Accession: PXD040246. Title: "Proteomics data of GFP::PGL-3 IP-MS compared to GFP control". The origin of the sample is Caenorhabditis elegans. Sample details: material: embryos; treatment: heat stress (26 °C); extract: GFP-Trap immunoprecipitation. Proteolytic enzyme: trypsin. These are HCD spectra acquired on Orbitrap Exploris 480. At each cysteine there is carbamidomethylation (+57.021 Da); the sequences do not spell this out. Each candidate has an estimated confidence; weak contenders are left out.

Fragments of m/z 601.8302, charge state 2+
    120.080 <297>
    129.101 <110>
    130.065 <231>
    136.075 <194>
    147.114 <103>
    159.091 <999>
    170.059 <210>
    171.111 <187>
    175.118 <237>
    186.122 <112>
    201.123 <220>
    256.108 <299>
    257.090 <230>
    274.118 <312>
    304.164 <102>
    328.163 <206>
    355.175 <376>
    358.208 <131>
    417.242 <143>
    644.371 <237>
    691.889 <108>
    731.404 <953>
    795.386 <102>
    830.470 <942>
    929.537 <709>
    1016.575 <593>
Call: WSVVSNILER
Estimated probability: 99%
Other contenders: -
PTMs: none
Calculated monoisotopic mass: 1201.6455 Da
Error: +0.3 ppm
Backbone bonds with an ion: 8 of 9
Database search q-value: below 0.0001
Precursor neutral mass: 1201.646 Da
Assigned peaks: 159.091 -> imm W, 731.404 -> y6, 830.470 -> y7, 929.537 -> y8, 1016.575 -> y9, 355.175 -> b3-H2O, 274.118 -> b2, 256.108 -> b2-H2O, 644.371 -> y5, 175.118 -> y1, 417.242 -> y3, 304.164 -> y2